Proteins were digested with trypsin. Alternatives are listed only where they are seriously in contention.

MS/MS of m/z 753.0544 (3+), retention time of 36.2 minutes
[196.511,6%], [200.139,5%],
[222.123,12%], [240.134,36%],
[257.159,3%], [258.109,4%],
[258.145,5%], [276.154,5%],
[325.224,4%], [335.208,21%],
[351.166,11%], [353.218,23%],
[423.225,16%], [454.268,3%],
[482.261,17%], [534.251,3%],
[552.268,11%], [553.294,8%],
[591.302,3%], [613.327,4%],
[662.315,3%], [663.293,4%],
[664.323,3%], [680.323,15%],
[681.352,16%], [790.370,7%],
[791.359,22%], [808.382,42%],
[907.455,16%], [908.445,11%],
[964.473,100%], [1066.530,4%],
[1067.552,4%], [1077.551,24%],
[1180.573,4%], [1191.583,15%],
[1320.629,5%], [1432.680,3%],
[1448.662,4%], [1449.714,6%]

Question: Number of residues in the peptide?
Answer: The peptide is 19 residues long.

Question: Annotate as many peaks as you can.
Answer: y2 +EK (276.154); y3 +F (423.225); y4 +E (552.268); y5 +Q (680.323); y6 +Q (808.382); y7 +V (907.455); y8 +G (964.473); y9 +L (1077.551); y10 +N (1191.583); y11 +E (1320.629); b2 +[Gln->pyro-Glu]-QK (240.134); b3 +L (353.218); b4 +E (482.261); b5 +A (553.294); b6 +Q (681.352); b10 (1180.573); y2-H2O (258.145); y4-H2O (534.251); y5-H2O (662.315); y5-NH3 (663.293); y6-H2O (790.370); y6-NH3 (791.359); b2-H2O (222.123); b3-H2O (335.208); b6-NH3 (664.323); a3 (325.224); a4 (454.268); internal-QK (257.159); internal-QE (258.109)

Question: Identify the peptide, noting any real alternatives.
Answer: [Gln->pyro-Glu]-QKLEAQKQENLGVQQEFEK - almost certain

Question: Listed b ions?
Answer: b2, b3, b4, b5, b6 and b10.

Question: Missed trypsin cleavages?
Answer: The sequence shows 2: after K2 and K7.